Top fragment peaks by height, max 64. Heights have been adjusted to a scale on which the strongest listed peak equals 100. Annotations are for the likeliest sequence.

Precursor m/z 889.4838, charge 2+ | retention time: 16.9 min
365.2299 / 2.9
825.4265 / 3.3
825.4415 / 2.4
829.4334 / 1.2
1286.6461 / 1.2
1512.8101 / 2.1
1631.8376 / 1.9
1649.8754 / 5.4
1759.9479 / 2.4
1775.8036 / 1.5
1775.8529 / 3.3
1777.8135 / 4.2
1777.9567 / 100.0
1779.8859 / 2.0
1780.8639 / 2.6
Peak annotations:
y8 829.4334
y15 1512.8101
y16 1649.8754
y16++ 825.4265
b3 365.2299
b16 1631.8376
prec 1777.9567
Putative IDs: {"KHVKPSASNPQGGITEK": "highly likely, 90%"}
Calculated monoisotopic mass: 1776.9482 Da
Precursor mass error: +2.7 ppm
Explained intensity: 86%
Cleavages seen: 5 of 16
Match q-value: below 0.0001
Order not shown by the fragments: K4-N9, P10-E16

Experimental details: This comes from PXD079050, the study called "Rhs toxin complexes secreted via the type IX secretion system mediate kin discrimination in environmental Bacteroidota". The sample under study is from Chryseobacterium nematophagum. Conditions of this sample: material: culture supernatant (secreted proteins); time: overnight culture; extract: TCA precipitation. The proteins had been digested by trypsin. These spectra were measured on timsTOF HT.